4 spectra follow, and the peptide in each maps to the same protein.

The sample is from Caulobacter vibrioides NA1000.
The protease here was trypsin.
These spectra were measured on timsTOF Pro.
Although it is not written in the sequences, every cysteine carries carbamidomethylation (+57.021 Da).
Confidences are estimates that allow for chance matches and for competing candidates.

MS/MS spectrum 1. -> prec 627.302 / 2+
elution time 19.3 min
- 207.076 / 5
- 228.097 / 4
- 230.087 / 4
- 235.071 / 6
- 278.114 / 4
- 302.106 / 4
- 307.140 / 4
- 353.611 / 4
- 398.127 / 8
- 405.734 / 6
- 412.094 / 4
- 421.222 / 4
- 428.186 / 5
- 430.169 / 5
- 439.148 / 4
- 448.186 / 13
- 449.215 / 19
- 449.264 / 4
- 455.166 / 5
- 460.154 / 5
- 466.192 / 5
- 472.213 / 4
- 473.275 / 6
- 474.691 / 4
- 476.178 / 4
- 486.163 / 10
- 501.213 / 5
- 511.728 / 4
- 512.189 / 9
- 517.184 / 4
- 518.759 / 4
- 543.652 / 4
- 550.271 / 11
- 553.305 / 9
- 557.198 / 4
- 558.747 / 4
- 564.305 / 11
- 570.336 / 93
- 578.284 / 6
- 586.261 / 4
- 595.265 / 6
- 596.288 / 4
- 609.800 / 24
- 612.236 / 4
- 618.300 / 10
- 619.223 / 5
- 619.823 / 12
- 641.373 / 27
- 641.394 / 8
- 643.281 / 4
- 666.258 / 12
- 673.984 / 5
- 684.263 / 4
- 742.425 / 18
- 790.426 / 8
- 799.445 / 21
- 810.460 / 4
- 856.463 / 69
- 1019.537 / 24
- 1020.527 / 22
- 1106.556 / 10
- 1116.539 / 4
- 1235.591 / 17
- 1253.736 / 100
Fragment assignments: b2 (235.07) | internal YGG (278.11) | b5-64 (448.19) | b4 (455.17) | y4 (473.28) | b5 (512.19) | y5-17 (553.31) | y5 (570.34) | prec-18(2+) (618.30) | y6 (641.37) | b7-18 (666.26) | b7 (684.26) | y7 (742.43) | y8 (799.45) | y9 (856.46) | y10 (1019.54) | y11 (1106.56)
Rank 1: M(ox)SYGGTAPAQVR - 0.99

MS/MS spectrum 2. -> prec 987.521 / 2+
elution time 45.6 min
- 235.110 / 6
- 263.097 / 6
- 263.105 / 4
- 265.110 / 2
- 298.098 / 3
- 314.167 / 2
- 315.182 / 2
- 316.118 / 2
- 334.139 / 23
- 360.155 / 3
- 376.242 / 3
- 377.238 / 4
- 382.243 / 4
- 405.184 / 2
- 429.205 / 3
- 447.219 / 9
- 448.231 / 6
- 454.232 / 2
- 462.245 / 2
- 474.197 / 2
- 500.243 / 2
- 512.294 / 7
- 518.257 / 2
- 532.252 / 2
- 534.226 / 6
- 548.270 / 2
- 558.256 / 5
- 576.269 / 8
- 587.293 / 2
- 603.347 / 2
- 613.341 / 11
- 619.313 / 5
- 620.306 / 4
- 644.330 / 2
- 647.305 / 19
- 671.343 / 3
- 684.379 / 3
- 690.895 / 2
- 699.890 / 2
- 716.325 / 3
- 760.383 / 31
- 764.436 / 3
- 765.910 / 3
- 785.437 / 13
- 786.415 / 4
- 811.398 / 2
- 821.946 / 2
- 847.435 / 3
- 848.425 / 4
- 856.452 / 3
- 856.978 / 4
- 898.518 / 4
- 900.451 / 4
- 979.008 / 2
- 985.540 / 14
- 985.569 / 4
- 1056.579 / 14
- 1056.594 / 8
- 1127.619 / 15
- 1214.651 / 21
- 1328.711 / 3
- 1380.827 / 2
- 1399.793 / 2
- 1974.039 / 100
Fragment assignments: a2 (235.11) | b2 (263.11) | b3 (334.14) | b4 (447.22) | y4 (512.29) | a5 (548.27) | b5-18 (558.26) | b5 (576.27) | y5 (613.34) | a6 (619.31) | b6 (647.31) | y6 (684.38) | y14-18(2+) (690.90) | y14(2+) (699.89) | b7 (760.38) | y7 (785.44) | b8 (847.44) | y8 (898.52) | b18(2+) (900.45) | prec-17(2+) (979.01) | y9 (985.54) | y10 (1056.58) | y11 (1127.62) | y12 (1214.65) | prec (1974.04)
Rank 1: DFALEALSAASITATHLSR - 0.99

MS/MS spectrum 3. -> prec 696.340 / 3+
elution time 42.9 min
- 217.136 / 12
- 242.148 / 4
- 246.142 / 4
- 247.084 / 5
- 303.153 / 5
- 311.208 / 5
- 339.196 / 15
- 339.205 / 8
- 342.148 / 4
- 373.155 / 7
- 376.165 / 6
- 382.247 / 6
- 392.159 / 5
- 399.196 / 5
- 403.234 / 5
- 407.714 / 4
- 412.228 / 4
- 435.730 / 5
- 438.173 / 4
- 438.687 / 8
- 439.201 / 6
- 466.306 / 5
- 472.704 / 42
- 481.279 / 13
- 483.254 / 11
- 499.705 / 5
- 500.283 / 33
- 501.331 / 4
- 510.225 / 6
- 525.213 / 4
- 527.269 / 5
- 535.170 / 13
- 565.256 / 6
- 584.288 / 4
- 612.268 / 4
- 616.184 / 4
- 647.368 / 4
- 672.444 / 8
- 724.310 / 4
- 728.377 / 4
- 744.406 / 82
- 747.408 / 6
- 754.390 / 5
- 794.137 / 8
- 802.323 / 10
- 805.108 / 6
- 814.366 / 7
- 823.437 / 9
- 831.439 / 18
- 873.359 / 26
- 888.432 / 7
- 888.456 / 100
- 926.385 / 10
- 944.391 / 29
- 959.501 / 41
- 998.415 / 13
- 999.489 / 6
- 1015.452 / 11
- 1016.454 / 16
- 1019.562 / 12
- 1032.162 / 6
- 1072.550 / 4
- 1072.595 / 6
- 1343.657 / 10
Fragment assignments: internal PLGA (339.21) | y3 (403.23) | y7-17(2+) (407.71) | y8-18(2+) (435.73) | internal PLGAAA (481.28) | y4-17 (483.25) | y4 (500.28) | b4 (535.17) | y6 (744.41) | b7 (802.32) | y7 (831.44) | b8 (873.36) | y8 (888.46) | b9-18 (926.39) | b9 (944.39) | y9 (959.50) | b10-17 (998.42) | b10 (1015.45) | y10 (1072.60)
Rank 1: MNECPLGAAALAGSPFPIDR - 0.99

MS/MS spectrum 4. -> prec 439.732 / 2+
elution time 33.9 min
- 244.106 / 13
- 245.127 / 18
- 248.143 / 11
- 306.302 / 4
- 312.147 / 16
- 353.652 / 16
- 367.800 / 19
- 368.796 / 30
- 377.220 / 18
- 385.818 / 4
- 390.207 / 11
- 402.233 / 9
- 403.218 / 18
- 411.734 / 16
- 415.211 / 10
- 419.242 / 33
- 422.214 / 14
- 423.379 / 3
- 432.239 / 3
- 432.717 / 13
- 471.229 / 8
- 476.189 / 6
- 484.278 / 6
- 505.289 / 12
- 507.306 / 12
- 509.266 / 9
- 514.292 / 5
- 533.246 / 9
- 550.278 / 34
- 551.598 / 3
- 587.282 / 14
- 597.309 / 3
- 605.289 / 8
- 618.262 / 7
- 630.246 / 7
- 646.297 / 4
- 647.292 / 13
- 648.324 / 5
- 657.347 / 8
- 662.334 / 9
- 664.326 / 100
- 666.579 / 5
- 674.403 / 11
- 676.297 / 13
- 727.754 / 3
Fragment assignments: y3 (419.24) | y4-17 (533.25) | y4 (550.28) | y5-17 (647.29) | y5 (664.33)
Rank 1: TLNMPFR - 0.95

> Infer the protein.
Argininosuccinate lyase (argH, Q9A683).

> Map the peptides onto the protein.
MNECPLGAAALAGSPFPIDR (187-206), DFALEALSAASITATHLSR (230-248), TLNMPFR (374-380), MSYGGTAPAQVR (433-444).

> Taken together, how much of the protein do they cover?
58 of 455 residues covered (13%).